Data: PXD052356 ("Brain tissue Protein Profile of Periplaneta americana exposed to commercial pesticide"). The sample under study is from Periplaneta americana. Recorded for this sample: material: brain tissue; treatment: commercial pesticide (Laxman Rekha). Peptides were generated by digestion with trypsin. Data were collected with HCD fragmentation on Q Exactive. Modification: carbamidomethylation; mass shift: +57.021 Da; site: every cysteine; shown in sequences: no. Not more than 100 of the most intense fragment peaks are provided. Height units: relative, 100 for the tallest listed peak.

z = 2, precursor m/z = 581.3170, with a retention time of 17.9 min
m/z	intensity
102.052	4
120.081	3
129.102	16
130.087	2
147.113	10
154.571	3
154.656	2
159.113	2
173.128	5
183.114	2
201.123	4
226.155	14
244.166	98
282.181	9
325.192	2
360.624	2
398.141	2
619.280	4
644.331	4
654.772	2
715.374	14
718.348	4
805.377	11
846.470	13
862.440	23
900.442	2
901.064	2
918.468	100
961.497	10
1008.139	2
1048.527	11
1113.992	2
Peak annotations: 120.08 (Imm-F) | 129.10 (y1-H2O+) | 130.09 (y1-NH3+) | 147.11 (y1+) | 173.13 (a2+) | 183.11 (b2-H2O+) | 201.12 (b2+) | 226.16 (y2-H2O+) | 244.17 (y2+) | 282.18 (b3-H2O+) | 644.33 (y5+) | 715.37 (y6+) | 862.44 (y7+) | 918.47 (b8+)
ID: ISVFAERDPK (confidence 0.99)
Modified residues: none; Formula: C52H84N14O16; Calculated monoisotopic mass: 1160.6190 Da; Precursor error: +0.4 ppm; Intensity explained: 79%; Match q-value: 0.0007